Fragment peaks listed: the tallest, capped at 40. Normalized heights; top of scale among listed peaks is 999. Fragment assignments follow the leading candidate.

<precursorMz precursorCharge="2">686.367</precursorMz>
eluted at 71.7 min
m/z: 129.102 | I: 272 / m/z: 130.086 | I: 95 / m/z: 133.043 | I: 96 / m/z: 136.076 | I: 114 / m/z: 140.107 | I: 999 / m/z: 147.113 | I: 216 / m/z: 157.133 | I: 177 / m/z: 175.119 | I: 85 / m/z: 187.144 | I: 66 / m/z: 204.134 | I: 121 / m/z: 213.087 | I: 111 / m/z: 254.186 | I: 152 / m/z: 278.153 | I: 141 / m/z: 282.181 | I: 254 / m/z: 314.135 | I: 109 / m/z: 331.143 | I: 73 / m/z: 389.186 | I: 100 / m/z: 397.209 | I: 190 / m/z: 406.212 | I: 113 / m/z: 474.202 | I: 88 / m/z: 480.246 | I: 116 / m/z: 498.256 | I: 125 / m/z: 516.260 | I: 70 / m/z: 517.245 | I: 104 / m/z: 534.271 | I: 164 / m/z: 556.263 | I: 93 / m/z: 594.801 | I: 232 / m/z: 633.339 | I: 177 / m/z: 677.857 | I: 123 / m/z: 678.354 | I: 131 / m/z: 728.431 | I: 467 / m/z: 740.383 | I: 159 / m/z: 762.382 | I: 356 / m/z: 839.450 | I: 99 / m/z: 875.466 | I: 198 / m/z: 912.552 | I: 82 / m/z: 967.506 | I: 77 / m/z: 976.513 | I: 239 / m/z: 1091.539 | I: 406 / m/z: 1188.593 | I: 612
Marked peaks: 147.113 y1 +K, 728.431 y8, 912.552 y9 +K(prop), 331.143 b3 +GLC(cam), 129.102 y1-H2O, 130.086 y1-NH3, 498.256 b9-NH3^2, 677.857 prec-NH3^2, 133.043 immonium C(cam), 678.354 prec-NH3^2 13C
Proposed sequence: GLC(cam)EK(prop)PLASAAAK (uncertain, 40%)
Neutral mass: 1370.719 Da

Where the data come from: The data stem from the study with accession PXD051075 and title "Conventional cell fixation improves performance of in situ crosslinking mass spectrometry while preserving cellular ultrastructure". Species listed for the study: Escherichia coli and Homo sapiens. Protein digestion was performed with trypsin. Note that the data were acquired on Orbitrap Eclipse with HCD fragmentation.